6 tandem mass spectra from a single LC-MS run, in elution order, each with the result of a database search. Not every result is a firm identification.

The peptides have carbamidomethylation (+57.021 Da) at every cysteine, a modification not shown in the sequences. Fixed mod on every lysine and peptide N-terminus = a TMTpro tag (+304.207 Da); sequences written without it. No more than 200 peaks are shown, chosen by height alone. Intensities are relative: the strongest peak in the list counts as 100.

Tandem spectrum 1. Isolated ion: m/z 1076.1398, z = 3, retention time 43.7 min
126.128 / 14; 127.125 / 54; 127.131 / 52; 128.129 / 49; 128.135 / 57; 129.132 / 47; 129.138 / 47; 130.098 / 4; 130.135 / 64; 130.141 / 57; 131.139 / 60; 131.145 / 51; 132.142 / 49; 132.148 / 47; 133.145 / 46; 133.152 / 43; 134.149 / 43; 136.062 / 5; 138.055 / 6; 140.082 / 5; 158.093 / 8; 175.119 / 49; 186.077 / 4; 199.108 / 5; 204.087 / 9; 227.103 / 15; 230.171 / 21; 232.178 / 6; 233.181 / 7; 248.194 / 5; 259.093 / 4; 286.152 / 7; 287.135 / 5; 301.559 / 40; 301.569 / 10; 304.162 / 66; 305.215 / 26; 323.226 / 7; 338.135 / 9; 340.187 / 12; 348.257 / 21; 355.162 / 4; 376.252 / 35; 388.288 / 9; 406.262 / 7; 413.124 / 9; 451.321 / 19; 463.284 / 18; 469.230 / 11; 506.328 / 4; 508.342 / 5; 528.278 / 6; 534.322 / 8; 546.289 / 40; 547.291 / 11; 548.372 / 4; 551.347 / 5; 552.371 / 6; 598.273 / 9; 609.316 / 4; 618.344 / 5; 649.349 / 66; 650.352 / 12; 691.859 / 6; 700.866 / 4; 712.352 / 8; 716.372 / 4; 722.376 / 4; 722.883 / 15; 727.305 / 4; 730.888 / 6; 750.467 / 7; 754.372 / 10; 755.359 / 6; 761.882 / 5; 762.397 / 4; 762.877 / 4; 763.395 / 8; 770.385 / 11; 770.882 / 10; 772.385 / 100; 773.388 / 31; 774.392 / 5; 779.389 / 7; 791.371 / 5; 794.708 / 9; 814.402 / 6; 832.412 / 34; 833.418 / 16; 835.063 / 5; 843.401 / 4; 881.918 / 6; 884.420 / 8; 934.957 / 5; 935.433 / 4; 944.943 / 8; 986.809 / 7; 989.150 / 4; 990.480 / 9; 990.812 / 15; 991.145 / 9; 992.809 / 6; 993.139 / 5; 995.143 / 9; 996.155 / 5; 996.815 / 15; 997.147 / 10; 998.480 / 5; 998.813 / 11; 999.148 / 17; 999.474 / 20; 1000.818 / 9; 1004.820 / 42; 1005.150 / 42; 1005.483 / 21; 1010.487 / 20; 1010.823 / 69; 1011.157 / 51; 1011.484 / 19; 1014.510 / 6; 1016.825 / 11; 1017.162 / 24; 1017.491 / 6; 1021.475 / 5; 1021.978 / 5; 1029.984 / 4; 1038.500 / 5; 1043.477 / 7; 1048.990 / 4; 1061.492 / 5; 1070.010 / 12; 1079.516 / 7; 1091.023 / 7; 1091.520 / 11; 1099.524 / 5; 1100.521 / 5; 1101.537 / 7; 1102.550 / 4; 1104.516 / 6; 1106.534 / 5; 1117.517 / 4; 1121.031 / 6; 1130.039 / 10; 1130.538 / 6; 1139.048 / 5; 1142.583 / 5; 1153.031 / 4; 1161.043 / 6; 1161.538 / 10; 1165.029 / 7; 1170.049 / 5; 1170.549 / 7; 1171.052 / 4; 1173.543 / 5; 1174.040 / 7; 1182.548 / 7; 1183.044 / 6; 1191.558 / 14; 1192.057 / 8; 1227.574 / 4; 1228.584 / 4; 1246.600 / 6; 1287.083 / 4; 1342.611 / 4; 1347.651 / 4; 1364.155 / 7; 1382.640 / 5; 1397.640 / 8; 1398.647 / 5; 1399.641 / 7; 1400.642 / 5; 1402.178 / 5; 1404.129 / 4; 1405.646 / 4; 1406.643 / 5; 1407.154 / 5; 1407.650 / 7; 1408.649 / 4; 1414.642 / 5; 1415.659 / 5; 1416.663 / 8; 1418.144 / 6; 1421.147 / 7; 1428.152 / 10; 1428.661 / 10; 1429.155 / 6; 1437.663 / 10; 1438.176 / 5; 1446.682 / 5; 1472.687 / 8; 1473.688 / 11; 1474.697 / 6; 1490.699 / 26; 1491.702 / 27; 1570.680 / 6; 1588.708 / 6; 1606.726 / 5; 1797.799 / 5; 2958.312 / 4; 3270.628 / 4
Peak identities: reporter at 126.13, reporter at 127.13, reporter at 127.13, reporter at 128.13, reporter at 128.14, reporter at 129.13, reporter at 129.14, reporter at 130.14, reporter at 130.14, reporter at 131.14, reporter at 131.15, reporter at 132.14, reporter at 132.15, reporter at 133.15, reporter at 133.15, reporter at 134.15, y1-NH3 at 158.09, y1 at 175.12, y2-H2O at 286.15, y2-NH3 at 287.14, y2 at 304.16, whole tag at 305.22, internal-LEP at 340.19, a1 at 348.26, b1 at 376.25, b2 at 463.28, internal-LEPE at 469.23, a3 at 506.33, y4-H2O at 528.28, b3 at 534.32, y4 at 546.29, y4 isotope at 547.29, internal-PELEE at 598.27, b4 at 649.35, b4 isotope at 650.35, y6-H2O at 754.37, y6-NH3 at 755.36, b5 at 763.40, y6 at 772.39, y6 isotope at 773.39, y6 2nd isotope at 774.39, b13-H3PO4(2+) at 779.39, b6-H3PO4 at 832.41, b6-H3PO4 isotope at 833.42, y8 at 1014.51, y21-H3PO4(2+) at 1099.52, y9 at 1101.54, b9-H3PO4 at 1142.58, y13-H3PO4 at 1415.66, y13-H3PO4 isotope at 1416.66, y14-H3PO4 at 1472.69, y14-H3PO4 isotope at 1473.69, y14-H3PO4 2nd isotope at 1474.70
Candidate sequences:
  ASADNS[+79.9663]PGRGSRDGSTGS[+79.9663]SLEPELEER selected as M+1: uncertain
  ASADNS[+79.9663]PGRGS[+79.9663]RDGSTGSSLEPELEER selected as M+1: outside chance
  ASADNS[+79.9663]PGRGSRDGS[+79.9663]TGSSLEPELEER selected as M+1: outside chance
  ASADNS[+79.9663]PGRGSRDGST[+79.9663]GSSLEPELEER selected as M+1: outside chance
The site of the modification is ambiguous.

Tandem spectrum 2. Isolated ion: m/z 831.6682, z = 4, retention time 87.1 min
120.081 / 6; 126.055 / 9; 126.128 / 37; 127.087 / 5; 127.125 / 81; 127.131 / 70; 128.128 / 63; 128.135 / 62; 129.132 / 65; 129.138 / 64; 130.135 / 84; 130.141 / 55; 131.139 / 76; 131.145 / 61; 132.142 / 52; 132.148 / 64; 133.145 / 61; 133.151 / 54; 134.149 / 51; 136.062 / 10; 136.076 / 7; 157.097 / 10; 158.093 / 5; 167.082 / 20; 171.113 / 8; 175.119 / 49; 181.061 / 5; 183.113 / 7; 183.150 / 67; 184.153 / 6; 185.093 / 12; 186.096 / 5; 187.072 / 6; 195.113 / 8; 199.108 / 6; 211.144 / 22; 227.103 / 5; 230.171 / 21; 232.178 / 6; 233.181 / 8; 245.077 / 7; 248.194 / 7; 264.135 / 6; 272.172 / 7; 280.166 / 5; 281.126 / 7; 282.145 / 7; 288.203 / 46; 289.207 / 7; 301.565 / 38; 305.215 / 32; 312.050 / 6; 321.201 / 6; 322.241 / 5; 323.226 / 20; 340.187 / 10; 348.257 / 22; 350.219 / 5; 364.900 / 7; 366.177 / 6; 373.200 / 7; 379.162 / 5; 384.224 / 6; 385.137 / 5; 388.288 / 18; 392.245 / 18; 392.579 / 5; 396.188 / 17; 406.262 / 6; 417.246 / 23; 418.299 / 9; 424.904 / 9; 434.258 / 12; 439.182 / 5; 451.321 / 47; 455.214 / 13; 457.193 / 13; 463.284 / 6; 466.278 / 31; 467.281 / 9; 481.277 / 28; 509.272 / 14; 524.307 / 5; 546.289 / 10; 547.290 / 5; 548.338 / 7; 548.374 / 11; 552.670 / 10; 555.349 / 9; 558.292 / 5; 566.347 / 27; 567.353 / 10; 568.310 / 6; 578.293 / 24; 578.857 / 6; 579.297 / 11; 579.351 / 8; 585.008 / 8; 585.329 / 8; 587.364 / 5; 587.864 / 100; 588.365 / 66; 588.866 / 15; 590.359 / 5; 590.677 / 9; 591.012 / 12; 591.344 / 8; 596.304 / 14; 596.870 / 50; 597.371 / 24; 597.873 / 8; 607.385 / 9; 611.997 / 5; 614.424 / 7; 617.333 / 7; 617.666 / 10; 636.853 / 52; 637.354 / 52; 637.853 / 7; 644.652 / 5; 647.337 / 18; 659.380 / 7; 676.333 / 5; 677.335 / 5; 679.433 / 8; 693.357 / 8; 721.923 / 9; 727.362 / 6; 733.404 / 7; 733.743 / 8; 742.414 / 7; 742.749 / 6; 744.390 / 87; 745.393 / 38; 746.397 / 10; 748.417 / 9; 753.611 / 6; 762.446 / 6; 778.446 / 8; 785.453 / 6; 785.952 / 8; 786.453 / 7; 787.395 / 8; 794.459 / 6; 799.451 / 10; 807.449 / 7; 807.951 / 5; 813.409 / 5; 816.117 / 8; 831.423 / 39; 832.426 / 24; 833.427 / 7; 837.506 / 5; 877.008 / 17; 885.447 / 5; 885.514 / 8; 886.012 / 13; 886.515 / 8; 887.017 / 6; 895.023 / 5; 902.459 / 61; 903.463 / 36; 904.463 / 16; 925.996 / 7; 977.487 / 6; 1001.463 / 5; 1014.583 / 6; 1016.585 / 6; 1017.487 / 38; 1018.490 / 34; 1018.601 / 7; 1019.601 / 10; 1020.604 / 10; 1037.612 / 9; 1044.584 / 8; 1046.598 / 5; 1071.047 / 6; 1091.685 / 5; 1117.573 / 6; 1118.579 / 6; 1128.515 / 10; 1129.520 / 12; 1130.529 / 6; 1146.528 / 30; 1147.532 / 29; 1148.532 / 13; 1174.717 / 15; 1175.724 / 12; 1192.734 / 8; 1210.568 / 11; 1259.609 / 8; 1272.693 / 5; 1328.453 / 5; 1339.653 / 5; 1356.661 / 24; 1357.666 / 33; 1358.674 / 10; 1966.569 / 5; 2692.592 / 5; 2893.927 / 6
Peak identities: reporter at 126.13, reporter at 127.13, reporter at 127.13, reporter at 128.13, reporter at 128.14, reporter at 129.13, reporter at 129.14, reporter at 130.14, reporter at 130.14, reporter at 131.14, reporter at 131.15, reporter at 132.14, reporter at 132.15, reporter at 133.15, reporter at 133.15, reporter at 134.15, y1-NH3 at 158.09, y1 at 175.12, internal-PPS-H2O at 264.14, internal-PPS at 282.15, y2 at 288.20, y2 isotope at 289.21, whole tag at 305.22, internal-PIE at 340.19, internal-PPSN at 396.19, a1 at 406.26, y3 at 417.25, b1 at 434.26, internal-PIED at 455.21, internal-PTEE at 457.19, internal-PPSNL at 509.27, y4 at 546.29, y4 isotope at 547.29, b4(2+) at 555.35, b2 at 590.36, b5-H3PO4(2+) at 596.87, b5-H3PO4(2+) isotope at 597.37, b5-H3PO4(2+) 2nd isotope at 597.87, b5-H2O(2+) at 636.85, b5-H2O(2+) isotope at 637.35, b5-H2O(2+) 2nd isotope at 637.85, y5 at 647.34, b3-H2O at 659.38, y6-NH3 at 727.36, y6 at 744.39, y6 isotope at 745.39, y6 2nd isotope at 746.40, b9-H3PO4(2+) at 794.46, y7-H2O at 813.41, y8 at 902.46, y8 isotope at 903.46, y8 2nd isotope at 904.46, y9 at 1017.49, y9 isotope at 1018.49, b4-H2O at 1091.69, y10-H2O at 1128.52, y10-H2O isotope at 1129.52, y10-H2O 2nd isotope at 1130.53, y10 at 1146.53, y10 isotope at 1147.53, y10 2nd isotope at 1148.53, b5-H3PO4 at 1192.73, y11 at 1259.61, b5-H2O at 1272.69, y12 at 1356.66, y12 isotope at 1357.67, y12 2nd isotope at 1358.67
Candidate sequences:
  ERSKT[+79.9663]PPSNLS[+79.9663]PIEDASPTEELR selected as M+2: favoured
  ERSKT[+79.9663]PPS[+79.9663]NLSPIEDASPTEELR selected as M+2: outside chance
The site of the modification is ambiguous.

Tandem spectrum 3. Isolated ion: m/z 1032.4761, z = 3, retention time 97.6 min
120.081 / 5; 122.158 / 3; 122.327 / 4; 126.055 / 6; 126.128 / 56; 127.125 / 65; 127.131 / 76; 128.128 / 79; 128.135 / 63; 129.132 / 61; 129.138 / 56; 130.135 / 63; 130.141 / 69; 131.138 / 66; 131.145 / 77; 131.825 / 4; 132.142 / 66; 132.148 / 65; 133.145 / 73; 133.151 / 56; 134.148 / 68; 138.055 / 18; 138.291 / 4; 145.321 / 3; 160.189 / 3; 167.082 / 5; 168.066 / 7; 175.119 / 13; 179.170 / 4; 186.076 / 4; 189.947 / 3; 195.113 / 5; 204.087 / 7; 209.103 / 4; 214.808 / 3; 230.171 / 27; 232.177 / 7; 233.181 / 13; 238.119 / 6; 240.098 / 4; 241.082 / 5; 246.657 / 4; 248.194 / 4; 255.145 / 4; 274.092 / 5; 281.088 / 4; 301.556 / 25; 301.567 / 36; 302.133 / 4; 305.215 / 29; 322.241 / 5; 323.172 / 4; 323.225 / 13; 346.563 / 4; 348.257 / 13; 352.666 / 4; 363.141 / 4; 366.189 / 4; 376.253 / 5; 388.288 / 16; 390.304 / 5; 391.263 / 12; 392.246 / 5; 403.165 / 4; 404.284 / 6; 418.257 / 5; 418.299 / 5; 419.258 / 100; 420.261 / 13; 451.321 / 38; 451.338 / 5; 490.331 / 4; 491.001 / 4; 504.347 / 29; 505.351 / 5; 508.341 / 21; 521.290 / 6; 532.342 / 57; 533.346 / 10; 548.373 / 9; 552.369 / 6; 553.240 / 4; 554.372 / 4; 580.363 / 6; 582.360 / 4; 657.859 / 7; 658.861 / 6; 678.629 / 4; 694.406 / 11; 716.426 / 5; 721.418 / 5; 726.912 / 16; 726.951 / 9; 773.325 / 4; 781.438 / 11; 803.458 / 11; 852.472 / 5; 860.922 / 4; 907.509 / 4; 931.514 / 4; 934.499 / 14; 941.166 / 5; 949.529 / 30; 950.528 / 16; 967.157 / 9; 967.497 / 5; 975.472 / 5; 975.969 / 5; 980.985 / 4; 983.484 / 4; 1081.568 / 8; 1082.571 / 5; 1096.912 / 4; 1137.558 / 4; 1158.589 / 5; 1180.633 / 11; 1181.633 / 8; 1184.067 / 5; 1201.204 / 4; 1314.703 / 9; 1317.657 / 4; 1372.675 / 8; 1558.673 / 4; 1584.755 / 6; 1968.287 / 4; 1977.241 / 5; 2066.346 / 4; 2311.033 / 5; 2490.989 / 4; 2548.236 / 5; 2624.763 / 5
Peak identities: F immonium at 120.08, reporter at 126.13, reporter at 127.13, reporter at 127.13, reporter at 128.13, reporter at 128.14, reporter at 129.13, reporter at 129.14, reporter at 130.14, reporter at 130.14, reporter at 131.14, reporter at 131.15, reporter at 132.14, reporter at 132.15, reporter at 133.15, reporter at 133.15, reporter at 134.15, whole tag at 305.22, a1 at 391.26, internal-PSSM at 403.17, b1 at 419.26, b1 isotope at 420.26, y1 at 451.32, y2-H2O at 490.33, a2 at 504.35, a2 isotope at 505.35, y2 at 508.34, b2 at 532.34, b2 isotope at 533.35, y4 at 694.41, b4 at 716.43, y5 at 781.44, b5 at 803.46, y6 at 852.47, y7-H2O at 931.51, b6 at 934.50, y7 at 949.53, y7 isotope at 950.53, b7 at 1081.57, b7 isotope at 1082.57, b8 at 1180.63, b8 isotope at 1181.63, b12 at 1584.76
Candidate sequences:
  NLPSSMFVSSDDAS[+79.9663]RS[+79.9663]PASGEGK selected as M+1: probable
  NLPSSMFVSS[+79.9663]DDASRS[+79.9663]PASGEGK selected as M+1: outside chance
  NLPSSMFVS[+79.9663]SDDASRS[+79.9663]PASGEGK selected as M+1: outside chance
The site of the modification is ambiguous.
Modifications: phosphorylation on S14 and phosphorylation on S16; Chemical formula: C111[13C]14H204N30[15N]4O50P2S; Theoretical neutral mass: 3093.4013 Da; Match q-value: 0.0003

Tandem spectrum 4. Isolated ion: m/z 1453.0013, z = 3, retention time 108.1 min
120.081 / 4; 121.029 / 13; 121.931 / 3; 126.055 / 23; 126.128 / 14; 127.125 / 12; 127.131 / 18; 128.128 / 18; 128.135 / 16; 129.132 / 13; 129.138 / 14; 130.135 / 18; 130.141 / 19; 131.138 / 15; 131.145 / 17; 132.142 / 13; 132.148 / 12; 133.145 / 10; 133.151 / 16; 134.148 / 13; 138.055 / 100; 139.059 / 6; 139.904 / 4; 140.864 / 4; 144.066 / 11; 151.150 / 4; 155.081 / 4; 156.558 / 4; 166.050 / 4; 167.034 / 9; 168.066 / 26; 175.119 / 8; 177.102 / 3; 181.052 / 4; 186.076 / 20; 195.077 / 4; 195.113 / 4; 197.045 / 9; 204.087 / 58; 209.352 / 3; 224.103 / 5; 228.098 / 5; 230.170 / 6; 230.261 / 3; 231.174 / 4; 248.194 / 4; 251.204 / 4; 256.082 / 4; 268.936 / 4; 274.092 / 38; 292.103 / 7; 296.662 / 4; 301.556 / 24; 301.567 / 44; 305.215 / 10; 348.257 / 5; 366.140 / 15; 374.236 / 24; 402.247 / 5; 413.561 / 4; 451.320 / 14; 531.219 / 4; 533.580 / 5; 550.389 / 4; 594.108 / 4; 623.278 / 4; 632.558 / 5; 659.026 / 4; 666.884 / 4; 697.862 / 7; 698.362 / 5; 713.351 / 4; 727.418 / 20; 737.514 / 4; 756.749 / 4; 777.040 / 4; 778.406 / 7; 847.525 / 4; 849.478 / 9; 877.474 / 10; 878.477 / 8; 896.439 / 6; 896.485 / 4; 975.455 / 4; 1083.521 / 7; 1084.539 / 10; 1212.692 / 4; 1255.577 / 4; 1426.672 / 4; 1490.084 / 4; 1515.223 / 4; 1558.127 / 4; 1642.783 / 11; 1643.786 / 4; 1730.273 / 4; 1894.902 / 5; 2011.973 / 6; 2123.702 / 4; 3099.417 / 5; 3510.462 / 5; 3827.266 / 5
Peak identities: F immonium at 120.08, reporter at 126.13, reporter at 127.13, reporter at 127.13, reporter at 128.13, reporter at 128.14, reporter at 129.13, reporter at 129.14, reporter at 130.14, reporter at 130.14, reporter at 131.14, reporter at 131.15, reporter at 132.14, reporter at 132.15, reporter at 133.15, reporter at 133.15, reporter at 134.15, y1 at 175.12, whole tag at 305.22, y3 at 402.25, y13(2+) at 697.86, y13(2+) isotope at 698.36, b5-H3PO4 at 778.41, b6-H3PO4 at 877.47, b6-H3PO4 isotope at 878.48, y18(2+) at 896.44, b6 at 975.46, y10 at 1084.54, y28(2+) at 1426.67, y30-NH3(2+) at 1515.22
Candidate sequences:
  S[+79.9663]PSYGVPS[+79.9663]APPTLEGSAEEPFPGGGEGPRPGPSSEQLNR selected as M+1: outside chance
  S[+79.9663]PSYGVPSAPPTLEGS[+79.9663]AEEPFPGGGEGPRPGPSSEQLNR selected as M+1: outside chance
  S[+79.9663]PSYGVPSAPPT[+79.9663]LEGSAEEPFPGGGEGPRPGPSSEQLNR selected as M+1: outside chance
The site of the modification is ambiguous.

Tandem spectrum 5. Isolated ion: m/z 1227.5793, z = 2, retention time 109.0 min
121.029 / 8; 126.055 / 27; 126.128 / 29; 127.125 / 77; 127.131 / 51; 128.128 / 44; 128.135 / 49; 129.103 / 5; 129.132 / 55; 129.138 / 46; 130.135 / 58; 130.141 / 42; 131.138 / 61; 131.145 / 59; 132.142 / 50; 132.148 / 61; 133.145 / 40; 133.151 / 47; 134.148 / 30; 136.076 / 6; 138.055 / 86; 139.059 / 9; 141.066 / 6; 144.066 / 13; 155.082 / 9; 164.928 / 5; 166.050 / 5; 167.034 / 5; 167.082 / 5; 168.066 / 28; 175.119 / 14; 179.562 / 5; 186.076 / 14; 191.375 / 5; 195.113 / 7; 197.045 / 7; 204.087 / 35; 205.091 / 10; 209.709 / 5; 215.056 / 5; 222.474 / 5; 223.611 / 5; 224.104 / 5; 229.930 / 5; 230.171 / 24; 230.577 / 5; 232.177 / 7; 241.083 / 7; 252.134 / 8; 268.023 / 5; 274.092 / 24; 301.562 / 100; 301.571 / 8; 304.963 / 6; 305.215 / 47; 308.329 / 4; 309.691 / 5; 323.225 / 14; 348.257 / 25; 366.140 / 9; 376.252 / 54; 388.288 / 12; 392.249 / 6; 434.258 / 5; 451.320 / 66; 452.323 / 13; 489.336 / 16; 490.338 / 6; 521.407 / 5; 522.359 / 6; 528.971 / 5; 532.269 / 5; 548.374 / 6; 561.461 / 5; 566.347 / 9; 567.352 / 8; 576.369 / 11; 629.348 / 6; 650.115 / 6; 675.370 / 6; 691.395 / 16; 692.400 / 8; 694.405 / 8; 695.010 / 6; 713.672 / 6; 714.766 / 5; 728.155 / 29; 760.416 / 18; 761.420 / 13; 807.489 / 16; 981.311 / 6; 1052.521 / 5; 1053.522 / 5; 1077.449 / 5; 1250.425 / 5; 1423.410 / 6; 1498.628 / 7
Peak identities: reporter at 126.13, reporter at 127.13, reporter at 127.13, reporter at 128.13, reporter at 128.14, reporter at 129.13, reporter at 129.14, reporter at 130.14, reporter at 130.14, reporter at 131.14, reporter at 131.15, reporter at 132.14, reporter at 132.15, reporter at 133.15, reporter at 133.15, reporter at 134.15, Y immonium at 136.08, whole tag at 305.22, a1 at 348.26, b1 at 376.25, y1 at 451.32, y1 isotope at 452.32, b2 at 489.34, b2 isotope at 490.34, a3 at 548.37, y2 at 566.35, y2 isotope at 567.35, b3 at 576.37, b4 at 691.40, b4 isotope at 692.40, y3 at 694.41, b5-H3PO4 at 760.42, b5-H3PO4 isotope at 761.42, y4 at 807.49, b7-H3PO4 at 1052.52, b7-H3PO4 isotope at 1053.52
Candidate sequences:
  ALSDS[+79.9663]YELS[+79.9663]TDLQDK selected as M+1: uncertain
  ALSDS[+79.9663]YELST[+79.9663]DLQDK selected as M+1: outside chance
  ALSDS[+79.9663]Y[+79.9663]ELSTDLQDK selected as M+1: outside chance
The site of the modification is ambiguous.

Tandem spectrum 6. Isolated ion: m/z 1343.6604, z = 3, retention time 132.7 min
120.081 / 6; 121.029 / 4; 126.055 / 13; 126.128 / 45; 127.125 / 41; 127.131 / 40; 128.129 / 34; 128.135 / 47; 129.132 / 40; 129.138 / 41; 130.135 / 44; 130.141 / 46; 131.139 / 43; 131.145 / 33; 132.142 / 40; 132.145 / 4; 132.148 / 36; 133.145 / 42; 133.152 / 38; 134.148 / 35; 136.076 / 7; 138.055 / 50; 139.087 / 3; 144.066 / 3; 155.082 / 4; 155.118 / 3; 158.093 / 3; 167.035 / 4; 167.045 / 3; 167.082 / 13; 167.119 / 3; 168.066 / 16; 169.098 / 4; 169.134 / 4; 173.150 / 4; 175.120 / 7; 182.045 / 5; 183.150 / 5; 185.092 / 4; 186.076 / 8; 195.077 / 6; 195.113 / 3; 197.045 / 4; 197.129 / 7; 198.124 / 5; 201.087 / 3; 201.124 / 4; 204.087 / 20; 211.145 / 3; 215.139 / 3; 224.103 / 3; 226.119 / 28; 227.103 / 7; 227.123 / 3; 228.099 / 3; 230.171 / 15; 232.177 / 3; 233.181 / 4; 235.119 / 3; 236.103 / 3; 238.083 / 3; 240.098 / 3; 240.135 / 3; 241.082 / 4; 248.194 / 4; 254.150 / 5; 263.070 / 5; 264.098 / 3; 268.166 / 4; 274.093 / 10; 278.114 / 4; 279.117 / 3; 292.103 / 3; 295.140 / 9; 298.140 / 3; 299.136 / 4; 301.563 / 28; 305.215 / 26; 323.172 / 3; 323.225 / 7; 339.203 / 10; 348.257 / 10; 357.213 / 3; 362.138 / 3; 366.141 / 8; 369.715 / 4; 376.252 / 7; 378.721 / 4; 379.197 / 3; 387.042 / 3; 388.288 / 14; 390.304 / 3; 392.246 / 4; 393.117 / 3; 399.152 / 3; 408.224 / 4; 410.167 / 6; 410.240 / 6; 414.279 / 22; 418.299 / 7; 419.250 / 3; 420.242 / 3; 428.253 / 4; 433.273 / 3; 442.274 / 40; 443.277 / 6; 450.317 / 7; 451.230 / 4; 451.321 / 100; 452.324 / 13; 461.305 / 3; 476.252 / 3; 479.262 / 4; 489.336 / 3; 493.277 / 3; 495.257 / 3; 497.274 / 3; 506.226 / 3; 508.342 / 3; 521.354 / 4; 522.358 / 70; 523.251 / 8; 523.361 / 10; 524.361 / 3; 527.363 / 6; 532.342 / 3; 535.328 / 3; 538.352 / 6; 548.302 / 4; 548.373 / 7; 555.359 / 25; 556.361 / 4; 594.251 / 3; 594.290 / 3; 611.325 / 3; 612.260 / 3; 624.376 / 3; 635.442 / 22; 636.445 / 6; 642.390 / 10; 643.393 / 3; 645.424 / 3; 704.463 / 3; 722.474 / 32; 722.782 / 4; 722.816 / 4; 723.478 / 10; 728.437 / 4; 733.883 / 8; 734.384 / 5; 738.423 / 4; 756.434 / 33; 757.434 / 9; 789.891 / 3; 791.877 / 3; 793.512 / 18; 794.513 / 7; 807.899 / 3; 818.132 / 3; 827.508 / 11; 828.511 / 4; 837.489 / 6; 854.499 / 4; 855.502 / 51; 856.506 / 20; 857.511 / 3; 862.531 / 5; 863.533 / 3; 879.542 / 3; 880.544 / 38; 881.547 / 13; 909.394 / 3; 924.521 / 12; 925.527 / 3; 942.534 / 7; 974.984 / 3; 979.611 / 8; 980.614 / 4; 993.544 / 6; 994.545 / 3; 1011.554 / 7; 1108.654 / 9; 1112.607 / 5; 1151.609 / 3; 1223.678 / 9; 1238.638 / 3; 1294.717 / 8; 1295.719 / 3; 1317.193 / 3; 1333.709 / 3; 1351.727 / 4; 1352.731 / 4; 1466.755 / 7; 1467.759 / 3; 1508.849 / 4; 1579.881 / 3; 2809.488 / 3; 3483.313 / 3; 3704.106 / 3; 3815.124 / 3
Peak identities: reporter at 126.13, reporter at 127.13, reporter at 127.13, reporter at 128.13, reporter at 128.14, reporter at 129.13, reporter at 129.14, reporter at 130.14, reporter at 130.14, reporter at 131.14, reporter at 131.15, reporter at 132.14, reporter at 132.15, reporter at 132.15, reporter at 133.15, reporter at 133.15, reporter at 134.15, internal-TL-H2O at 197.13, internal-PQ-CO at 198.12, internal-LS at 201.12, internal-TL at 215.14, internal-PQ at 226.12, internal-PQ isotope at 227.12, internal-DM[+15.9949] at 263.07, whole tag at 305.22, internal-PQL at 339.20, internal-ATLA at 357.21, internal-DM[+15.9949]V at 362.14, b4-H2O(2+) at 369.72, b4(2+) at 378.72, internal-S[+79.9663]PQ at 393.12, internal-PQLA at 410.24, a1 at 414.28, b5-H2O(2+) at 419.25, b5(2+) at 428.25, b1 at 442.27, b1 isotope at 443.28, y1 at 451.32, y1 isotope at 452.32, y2 at 522.36, y2 isotope at 523.36, y2 2nd isotope at 524.36, a2 at 527.36, b2 at 555.36, b2 isotope at 556.36, b3-H2O at 624.38, y3 at 635.44, y3 isotope at 636.45, b3 at 642.39, b3 isotope at 643.39, y4-H2O at 704.46, y4 at 722.47, y4 isotope at 723.48, a4 at 728.44, b4-H2O at 738.42, b4 at 756.43, b4 isotope at 757.43, b12(2+) at 791.88, y5 at 793.51, y5 isotope at 794.51, a5 at 827.51, a5 isotope at 828.51, b5-H2O at 837.49, b5 at 855.50, b5 isotope at 856.51, b5 2nd isotope at 857.51, y6-H2O at 862.53, y6-H2O isotope at 863.53, y6 at 880.54, y6 isotope at 881.55, b6-H2O at 924.52, b6-H2O isotope at 925.53, b6 at 942.53, y7 at 979.61, y7 isotope at 980.61, b7-H3PO4 at 1011.55, y8 at 1108.65, b8-H3PO4 at 1112.61, y9 at 1223.68, y10 at 1294.72, y10 isotope at 1295.72, y12 at 1508.85, y13 at 1579.88
Candidate sequences:
  HLSNVSS[+79.9663]TGSIDM[+15.9949]VDS[+79.9663]PQLATLADEVSASLAK selected as M+1: outside chance
  HLSNVSST[+79.9663]GSIDM[+15.9949]VDS[+79.9663]PQLATLADEVSASLAK selected as M+1: outside chance
  HLSNVSSTGS[+79.9663]IDM[+15.9949]VDS[+79.9663]PQLATLADEVSASLAK selected as M+1: outside chance
The site of the modification is ambiguous.

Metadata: The sample was obtained from Mus musculus. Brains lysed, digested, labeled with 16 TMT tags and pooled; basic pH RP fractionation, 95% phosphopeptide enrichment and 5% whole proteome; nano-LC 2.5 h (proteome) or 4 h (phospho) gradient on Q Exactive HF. Recorded for this sample: material: brain. The protein sample was treated with trypsin for digestion. Acquisition details: instrument Q Exactive HF, fragmentation HCD.